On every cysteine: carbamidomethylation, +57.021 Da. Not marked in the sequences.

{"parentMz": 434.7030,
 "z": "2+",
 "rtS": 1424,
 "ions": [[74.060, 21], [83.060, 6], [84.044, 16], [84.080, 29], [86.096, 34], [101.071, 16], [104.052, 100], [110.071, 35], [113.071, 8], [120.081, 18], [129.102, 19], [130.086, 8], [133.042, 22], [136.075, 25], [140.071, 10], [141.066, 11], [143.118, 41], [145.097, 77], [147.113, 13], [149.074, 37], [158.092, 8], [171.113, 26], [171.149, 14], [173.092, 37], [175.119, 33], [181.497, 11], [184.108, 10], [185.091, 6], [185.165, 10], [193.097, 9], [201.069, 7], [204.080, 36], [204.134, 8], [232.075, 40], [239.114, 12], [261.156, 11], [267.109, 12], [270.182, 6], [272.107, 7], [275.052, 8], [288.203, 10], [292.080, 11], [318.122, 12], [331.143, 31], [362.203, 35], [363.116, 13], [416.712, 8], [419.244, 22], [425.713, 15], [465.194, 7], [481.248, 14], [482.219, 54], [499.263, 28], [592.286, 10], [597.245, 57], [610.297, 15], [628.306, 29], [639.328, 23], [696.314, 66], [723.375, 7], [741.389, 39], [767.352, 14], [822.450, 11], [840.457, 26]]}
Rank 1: TAVDFCR
Conf.: almost certain, 99%
Close rivals: -
PTMs: only the fixed ones
Error: +0.6 ppm
Intensity explained: 30%
Cleavages seen: 5 of 6
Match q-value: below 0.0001
Protein: Uncharacterized protein (TGME49_266435, S8G7E2)
Residues: 4035-4041
Organism: Toxoplasma gondii
Observed mass: 867.391 Da
Stretches of unproven order: F5-C6
Peaks accounted for:
a1	74.060
immonium F	120.081
immonium C(cam)	133.042
a2	145.097
y1-17	158.092
b2	173.092
y1	175.119
y2-17	318.122
y3-17	465.194
y3	482.219
y4	597.245
y5	696.314
y6	767.352
Probably co-isolated: MCAVVIEHTGGK (3+, m/z 434.55): y1 147.113, y2 204.134, y3 261.156, b2 292.080, y4 362.203, b3 363.116, y5 499.263, y6 628.306, y7 741.389, y8 840.457

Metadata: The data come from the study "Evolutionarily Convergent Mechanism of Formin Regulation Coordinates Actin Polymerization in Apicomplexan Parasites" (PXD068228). The sample was sourced from Toxoplasma gondii ME49. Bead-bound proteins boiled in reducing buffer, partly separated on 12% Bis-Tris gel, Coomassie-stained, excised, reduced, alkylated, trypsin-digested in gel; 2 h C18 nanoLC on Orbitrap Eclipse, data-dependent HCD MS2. Cleavage enzyme: trypsin. Which instrument? Orbitrap Eclipse.